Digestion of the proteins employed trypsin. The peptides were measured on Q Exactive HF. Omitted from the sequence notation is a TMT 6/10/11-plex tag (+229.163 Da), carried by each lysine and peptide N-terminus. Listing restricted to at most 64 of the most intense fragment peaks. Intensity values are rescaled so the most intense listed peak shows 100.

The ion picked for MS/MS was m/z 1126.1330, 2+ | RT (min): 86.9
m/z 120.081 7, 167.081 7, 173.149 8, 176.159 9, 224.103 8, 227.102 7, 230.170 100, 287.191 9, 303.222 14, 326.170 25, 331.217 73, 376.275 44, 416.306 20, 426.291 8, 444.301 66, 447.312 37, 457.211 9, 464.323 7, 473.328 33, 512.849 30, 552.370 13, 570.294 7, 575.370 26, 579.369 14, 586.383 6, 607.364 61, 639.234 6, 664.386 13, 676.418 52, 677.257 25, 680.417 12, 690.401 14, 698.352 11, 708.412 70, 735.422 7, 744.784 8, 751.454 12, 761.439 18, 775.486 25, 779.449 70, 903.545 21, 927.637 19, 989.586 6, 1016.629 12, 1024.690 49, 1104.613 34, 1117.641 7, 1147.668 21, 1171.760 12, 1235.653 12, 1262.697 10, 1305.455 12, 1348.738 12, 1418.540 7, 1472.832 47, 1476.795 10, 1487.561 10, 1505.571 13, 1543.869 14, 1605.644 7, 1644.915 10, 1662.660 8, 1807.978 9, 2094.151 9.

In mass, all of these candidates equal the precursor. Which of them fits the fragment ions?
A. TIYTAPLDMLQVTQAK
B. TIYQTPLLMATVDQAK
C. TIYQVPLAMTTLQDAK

TIYTAPLDMLQVTQAK, choice A. b and y ions matched: 23 for A, 11 for B and 9 for C.

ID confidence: 99%
Fragment ions:
tag ion	230.170
a(1)	303.222
int. PLD	326.170
b(1)	331.217
y(1)	376.275
a(2)	416.306
b(2)-H2O	426.291
b(2)	444.301
y(2)	447.312
int. PLDM	457.211
int. PLDML	570.294
y(3)	575.370
a(3)	579.369
b(3)	607.364
y(4)	676.418
a(4)	680.417
b(4)-H2O	690.401
int. PLDMLQ	698.352
b(4)	708.412
a(5)	751.454
b(5)-H2O	761.439
y(5)	775.486
b(5)	779.449
y(6)	903.545
b(7)	989.586
y(7)	1016.629
b(8)	1104.613
y(8)	1147.668
b(9)	1235.653
y(9)	1262.697
b(10)	1348.738
y(11)	1472.832
b(11)	1476.795
y(12)	1543.869
y(13)	1644.915
y(14)	1807.978